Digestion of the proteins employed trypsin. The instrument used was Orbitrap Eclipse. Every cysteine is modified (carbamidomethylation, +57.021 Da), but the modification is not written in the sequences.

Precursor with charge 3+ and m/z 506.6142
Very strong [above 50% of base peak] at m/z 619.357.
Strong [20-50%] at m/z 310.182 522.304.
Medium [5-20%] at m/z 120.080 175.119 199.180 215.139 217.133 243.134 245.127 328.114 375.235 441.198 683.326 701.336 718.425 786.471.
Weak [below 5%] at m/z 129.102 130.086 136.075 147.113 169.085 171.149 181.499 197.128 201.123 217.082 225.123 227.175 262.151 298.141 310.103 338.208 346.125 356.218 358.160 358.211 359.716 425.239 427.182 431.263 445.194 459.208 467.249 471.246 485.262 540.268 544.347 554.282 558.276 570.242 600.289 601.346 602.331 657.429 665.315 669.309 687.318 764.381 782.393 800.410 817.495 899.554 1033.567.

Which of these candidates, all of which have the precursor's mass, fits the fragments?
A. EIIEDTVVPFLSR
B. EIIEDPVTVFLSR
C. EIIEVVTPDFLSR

Which one? A, EIIEDTVVPFLSR.

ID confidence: 0.99
Assigned peaks:
- imm(F), 120.080
- y1, 175.119
- internal VP, 197.128
- internal II-CO, 199.180
- internal TV, 201.123
- a2, 215.139
- internal DT, 217.082
- b2-H2O, 225.123
- internal II, 227.175
- b2, 243.134
- y2-NH3, 245.127
- y2, 262.151
- y5++, 310.182
- internal EDT-H2O, 328.114
- b3-H2O, 338.208
- internal EDT, 346.125
- b3, 356.218
- internal IED, 358.160
- y3-NH3, 358.211
- y6++, 359.716
- y3, 375.235
- internal EDTV, 445.194
- internal IEDT, 459.208
- b4-H2O, 467.249
- internal IIED, 471.246
- b4, 485.262
- y4, 522.304
- b5, 600.289
- y5-H2O, 601.346
- y5-NH3, 602.331
- y5, 619.357
- b6-H2O, 683.326
- b6, 701.336
- y6, 718.425
- b7-H2O, 782.393
- b7, 800.410
- y7, 817.495
- y9, 1033.567